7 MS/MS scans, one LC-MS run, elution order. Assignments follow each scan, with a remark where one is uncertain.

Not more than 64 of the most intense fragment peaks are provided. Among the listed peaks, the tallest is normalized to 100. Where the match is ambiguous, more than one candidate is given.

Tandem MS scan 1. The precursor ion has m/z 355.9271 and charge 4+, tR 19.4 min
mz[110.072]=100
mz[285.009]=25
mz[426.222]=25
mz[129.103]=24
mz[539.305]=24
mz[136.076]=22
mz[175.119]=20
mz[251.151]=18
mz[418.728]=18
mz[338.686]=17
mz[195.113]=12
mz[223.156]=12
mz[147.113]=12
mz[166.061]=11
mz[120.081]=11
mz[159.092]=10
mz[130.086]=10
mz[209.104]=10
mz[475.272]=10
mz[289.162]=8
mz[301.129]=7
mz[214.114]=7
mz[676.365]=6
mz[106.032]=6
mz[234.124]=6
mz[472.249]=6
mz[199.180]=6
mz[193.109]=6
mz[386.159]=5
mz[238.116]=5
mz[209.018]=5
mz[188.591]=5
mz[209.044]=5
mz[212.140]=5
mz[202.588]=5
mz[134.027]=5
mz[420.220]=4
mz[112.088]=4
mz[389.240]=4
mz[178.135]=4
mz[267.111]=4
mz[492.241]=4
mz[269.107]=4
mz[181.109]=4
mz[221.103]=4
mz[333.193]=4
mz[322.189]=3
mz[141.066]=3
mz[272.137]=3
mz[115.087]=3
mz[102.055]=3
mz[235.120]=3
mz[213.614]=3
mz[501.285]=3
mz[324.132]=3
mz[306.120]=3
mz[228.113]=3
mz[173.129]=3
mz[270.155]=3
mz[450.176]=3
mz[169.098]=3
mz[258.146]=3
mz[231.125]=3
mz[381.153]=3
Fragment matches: y1 +R (175.119); y2 +N (289.162); y3 +H (426.222); y3++ (213.614); y4 +L (539.305); y4++ (270.155); y5 +H (676.365); y5++ (338.686); y6++ +Y (420.220); y8++ +GS (492.241); b2 +LH (251.151); b3 +A (322.189); y2-NH3 (272.137); a2 (223.156); int. HA-CO (181.109); int. HA (209.104); int. YH (301.129); int. HAD (324.132); int. HADG (381.153); Imm-H (110.072); Imm-R-NH3 (112.088); Imm-Y (136.076)
Best hit: LHADGSYHLHNR via the M+1 peak
Probability: 99%
Cleavages seen: 9 of 11

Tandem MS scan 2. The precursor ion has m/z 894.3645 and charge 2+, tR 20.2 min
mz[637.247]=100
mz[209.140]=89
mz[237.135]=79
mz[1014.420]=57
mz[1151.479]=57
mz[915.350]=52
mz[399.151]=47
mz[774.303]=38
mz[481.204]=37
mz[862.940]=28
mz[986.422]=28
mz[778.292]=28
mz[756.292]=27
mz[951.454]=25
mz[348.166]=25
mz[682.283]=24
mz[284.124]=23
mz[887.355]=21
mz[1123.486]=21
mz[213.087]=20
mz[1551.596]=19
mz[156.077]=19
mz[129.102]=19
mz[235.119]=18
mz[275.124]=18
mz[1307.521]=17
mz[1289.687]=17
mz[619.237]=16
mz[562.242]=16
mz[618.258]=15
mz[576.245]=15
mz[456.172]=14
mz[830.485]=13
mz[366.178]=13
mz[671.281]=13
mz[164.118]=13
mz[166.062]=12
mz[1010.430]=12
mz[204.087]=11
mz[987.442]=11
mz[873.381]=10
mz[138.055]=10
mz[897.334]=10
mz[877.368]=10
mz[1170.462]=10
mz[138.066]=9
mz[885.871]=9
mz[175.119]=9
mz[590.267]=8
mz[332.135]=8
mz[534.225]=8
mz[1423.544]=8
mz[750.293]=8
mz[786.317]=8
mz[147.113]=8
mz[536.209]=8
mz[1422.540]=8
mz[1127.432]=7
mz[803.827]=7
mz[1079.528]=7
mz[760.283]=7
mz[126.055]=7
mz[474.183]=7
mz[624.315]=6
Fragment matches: y6 (637.247); y7 +H (774.303); y8 +V (873.381); y9 +H (1010.430); y10 +C(cam) (1170.462); y11 +H (1307.521); y12 +D (1422.540); y13 +E (1551.596); b2 +HV (237.135); b3 +E (366.178); b4 +D (481.204); b5 +H (618.258); b6 +C(cam) (778.292); b7 +H (915.350); b8 +V (1014.420); b9 +H (1151.479); b9++ (576.245); b11++ +PD (682.283); b14++ +ADG (803.827); y6-H2O (619.237); y7-H2O (756.292); b3-H2O (348.166); b6-H2O (760.283); b7-H2O (897.334); a2 (209.140); a5 (590.267); a6 (750.293); a7 (887.355); a8 (986.422); a9 (1123.486); int. PD (213.087); int. HP (235.119); int. PDA (284.124); int. PDAD (399.151); int. PDADG (456.172); int. HC(cam)HV (534.225); y12 isotope (1423.544)
Best hit: HVEDHC(cam)HVHPDADGY
Probability: 99%
Cleavages seen: 10 of 14

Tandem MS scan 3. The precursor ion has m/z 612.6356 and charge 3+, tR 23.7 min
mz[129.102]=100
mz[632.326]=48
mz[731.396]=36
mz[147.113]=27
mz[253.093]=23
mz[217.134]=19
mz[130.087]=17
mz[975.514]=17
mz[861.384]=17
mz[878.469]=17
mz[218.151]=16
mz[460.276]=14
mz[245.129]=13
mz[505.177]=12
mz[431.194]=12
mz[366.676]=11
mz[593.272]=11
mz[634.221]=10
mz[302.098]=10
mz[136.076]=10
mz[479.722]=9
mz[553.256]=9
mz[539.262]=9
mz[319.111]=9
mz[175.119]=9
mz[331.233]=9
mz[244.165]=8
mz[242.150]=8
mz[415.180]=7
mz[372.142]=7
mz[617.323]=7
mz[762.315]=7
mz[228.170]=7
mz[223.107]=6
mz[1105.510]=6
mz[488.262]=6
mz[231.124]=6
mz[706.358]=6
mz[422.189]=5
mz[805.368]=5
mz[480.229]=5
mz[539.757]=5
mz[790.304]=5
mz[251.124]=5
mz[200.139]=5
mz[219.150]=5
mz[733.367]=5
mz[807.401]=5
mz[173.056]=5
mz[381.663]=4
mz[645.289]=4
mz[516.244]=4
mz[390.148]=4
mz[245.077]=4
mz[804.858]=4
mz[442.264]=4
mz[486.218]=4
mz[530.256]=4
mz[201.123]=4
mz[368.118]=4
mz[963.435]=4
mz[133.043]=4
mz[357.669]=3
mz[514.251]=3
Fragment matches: y1 +K (147.113); y2 +A (218.151); y3 +L (331.233); y4 +E (460.276); y6 +GD (632.326); y7 +V (731.396); y8 +F (878.469); y9 +P (975.514); y9++ (488.262); y14++ (804.858); b2 +VK (228.170); b5 +HDH (617.323); b6++ +D (366.676); b7 +E (861.384); b7++ (431.194); b8++ +P (479.722); b9 +F (1105.510); b9++ (553.256); y1-H2O (129.102); y1-NH3 (130.087); y2-H2O (200.139); y2-NH3 (201.123); y4-H2O (442.264); b6-H2O++ (357.669); b7-H2O++ (422.189); int. GD (173.056); int. PF-CO (217.134); int. DE (245.077); int. PF (245.129); int. HD (253.093); int. GDE (302.098); int. DHD (368.118); int. GDEL (415.180); int. HDHD (505.177); int. PFVGD (516.244); int. PFVGDE (645.289)
Best hit: VKHDHDEPFVGDELAK
Probability: 99%
Cleavages seen: 11 of 15

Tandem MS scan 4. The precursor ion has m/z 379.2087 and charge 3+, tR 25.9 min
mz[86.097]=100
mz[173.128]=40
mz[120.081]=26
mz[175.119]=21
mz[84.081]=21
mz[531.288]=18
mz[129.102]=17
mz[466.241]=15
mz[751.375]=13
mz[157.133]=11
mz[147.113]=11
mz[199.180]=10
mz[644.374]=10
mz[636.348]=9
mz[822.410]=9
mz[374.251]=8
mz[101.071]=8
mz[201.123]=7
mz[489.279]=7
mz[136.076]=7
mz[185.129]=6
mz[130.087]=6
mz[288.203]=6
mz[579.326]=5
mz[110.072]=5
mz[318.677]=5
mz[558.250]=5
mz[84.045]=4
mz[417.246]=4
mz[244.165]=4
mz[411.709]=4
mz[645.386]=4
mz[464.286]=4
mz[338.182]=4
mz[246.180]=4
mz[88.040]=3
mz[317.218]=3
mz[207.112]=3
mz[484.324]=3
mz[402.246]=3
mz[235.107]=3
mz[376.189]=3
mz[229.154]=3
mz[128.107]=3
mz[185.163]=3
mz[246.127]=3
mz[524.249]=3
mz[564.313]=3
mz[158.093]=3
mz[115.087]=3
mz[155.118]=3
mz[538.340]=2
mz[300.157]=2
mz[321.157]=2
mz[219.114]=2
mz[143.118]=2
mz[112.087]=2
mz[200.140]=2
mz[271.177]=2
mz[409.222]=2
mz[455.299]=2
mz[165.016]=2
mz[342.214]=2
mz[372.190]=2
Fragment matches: y1 +K (147.113); y2 +V (246.180); y3 +A (317.218); y4 +F (464.286); b3 +KNE (372.190); b5 +AD (558.250); y1-H2O (129.102); y1-NH3 (130.087); y2-NH3 (229.154); int. ADI (300.157); int. DIF (376.189); Imm-E-H2O (84.045); Imm-K-NH3 (84.081); Imm-L/I (86.097); Imm-D (88.040); Imm-F (120.081)
Best hit: KNEADIFAVK via the M+1 peak
Probability: 80%

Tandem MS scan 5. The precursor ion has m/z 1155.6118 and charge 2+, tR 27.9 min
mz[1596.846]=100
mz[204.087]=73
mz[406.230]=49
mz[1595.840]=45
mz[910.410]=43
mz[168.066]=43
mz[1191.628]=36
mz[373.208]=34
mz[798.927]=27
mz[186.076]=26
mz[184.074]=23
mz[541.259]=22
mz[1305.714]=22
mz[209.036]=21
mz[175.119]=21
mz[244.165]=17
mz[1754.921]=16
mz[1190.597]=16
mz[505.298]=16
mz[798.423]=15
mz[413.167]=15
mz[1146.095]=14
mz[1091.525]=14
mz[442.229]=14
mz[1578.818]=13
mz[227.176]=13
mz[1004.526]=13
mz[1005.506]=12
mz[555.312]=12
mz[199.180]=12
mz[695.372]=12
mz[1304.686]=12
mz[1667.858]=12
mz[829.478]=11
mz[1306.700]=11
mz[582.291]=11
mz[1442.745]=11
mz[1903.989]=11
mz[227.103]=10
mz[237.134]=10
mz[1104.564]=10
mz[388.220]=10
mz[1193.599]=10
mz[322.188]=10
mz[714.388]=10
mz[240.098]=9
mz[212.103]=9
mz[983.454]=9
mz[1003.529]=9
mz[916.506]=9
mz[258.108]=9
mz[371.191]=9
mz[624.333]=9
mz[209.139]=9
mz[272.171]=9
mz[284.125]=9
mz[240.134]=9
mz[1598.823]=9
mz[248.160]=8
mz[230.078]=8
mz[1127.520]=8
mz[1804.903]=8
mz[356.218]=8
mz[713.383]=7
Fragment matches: y2 +TK (248.160); y4 +GT (406.230); y5 +V (505.298); y9 (829.478); y10 +S (916.506); y13 +STS (1191.628); y17 (1595.840); y17++ (798.423); b2 +II (227.176); b3 +E (356.218); b5 +QA (555.312); b7 +SA (713.383); y4-H2O (388.220); y17-NH3 (1578.818); b6-H2O (624.333); b7-H2O (695.372); a2 (199.180); precursor-NH3++ (1146.095); int. GGP (212.103); int. IEQ (371.191); int. IEQA (442.229); b7 isotope (714.388); y17++ isotope (798.927); y17 isotope (1596.846)
Best hit: IIEQASAPGHLSTSSGGPLVGTTK via the M+2 peak
Probability: 99%
Cleavages seen: 10 of 23

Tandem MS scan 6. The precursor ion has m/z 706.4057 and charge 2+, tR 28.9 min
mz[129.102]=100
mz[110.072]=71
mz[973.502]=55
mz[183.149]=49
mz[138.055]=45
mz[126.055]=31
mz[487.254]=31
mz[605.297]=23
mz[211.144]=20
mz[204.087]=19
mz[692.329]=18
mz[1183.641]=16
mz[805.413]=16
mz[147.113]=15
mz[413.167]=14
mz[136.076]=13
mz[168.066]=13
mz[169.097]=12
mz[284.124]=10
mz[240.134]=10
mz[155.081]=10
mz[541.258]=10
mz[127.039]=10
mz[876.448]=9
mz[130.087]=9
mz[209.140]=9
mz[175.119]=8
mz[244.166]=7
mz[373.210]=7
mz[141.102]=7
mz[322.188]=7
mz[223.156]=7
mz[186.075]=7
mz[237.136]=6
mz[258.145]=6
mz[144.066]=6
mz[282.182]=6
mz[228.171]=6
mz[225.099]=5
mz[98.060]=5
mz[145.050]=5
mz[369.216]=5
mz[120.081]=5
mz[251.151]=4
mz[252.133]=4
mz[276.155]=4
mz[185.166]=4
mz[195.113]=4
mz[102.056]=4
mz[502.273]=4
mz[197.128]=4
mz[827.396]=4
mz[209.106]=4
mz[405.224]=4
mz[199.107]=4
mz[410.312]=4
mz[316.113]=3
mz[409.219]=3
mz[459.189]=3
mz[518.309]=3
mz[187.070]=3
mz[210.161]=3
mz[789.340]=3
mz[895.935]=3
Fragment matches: y1 +K (147.113); y2 +E (276.155); y5 +PTM (605.297); y6 +S (692.329); y7 +L (805.413); y8 +A (876.448); y9 +P (973.502); y9++ (487.254); y11 +PL (1183.641); b2 +KV (228.171); y1-H2O (129.102); y1-NH3 (130.087); y2-H2O (258.145); b2-H2O (210.161); b2-NH3 (211.144); int. LPA (282.182); int. PALS (369.216); int. PTME (459.189); Imm-E (102.056)
Best hit: KVPLPALSPTMEK via the M+1 peak
Probability: 99%
Cleavages seen: 8 of 12

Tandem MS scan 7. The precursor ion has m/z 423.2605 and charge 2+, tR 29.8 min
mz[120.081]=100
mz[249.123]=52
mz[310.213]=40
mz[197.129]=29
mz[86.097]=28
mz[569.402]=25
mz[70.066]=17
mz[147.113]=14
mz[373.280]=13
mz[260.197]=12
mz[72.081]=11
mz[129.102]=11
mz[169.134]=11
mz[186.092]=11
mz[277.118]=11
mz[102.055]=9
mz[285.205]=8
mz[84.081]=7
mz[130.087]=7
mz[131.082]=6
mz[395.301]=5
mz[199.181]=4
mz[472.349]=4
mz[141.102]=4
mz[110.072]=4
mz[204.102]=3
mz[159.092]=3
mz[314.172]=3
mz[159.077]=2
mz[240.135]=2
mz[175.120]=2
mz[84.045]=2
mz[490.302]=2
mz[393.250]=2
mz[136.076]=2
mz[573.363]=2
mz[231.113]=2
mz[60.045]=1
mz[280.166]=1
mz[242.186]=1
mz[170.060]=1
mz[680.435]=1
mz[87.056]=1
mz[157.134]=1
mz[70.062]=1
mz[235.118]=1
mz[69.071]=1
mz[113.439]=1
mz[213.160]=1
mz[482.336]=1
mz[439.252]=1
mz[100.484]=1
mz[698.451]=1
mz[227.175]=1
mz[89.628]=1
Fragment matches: y1 +K (147.113); y2 +L (260.197); y3 +I (373.280); y5 +EA (573.363); b2 +SA (159.077); y1-H2O (129.102); y1-NH3 (130.087); y2-H2O (242.186); a1 (60.045); a2 (131.082); Imm-E-H2O (84.045); Imm-K-NH3 (84.081); Imm-L/I (86.097); Imm-E (102.055)
Best hit: SAIEAILK via the M+1 peak
Probability: 80%

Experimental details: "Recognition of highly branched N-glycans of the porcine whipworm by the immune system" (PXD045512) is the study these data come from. This one is from Trichuris suis. The digesting enzyme was trypsin. The mass spectrometer was Q Exactive.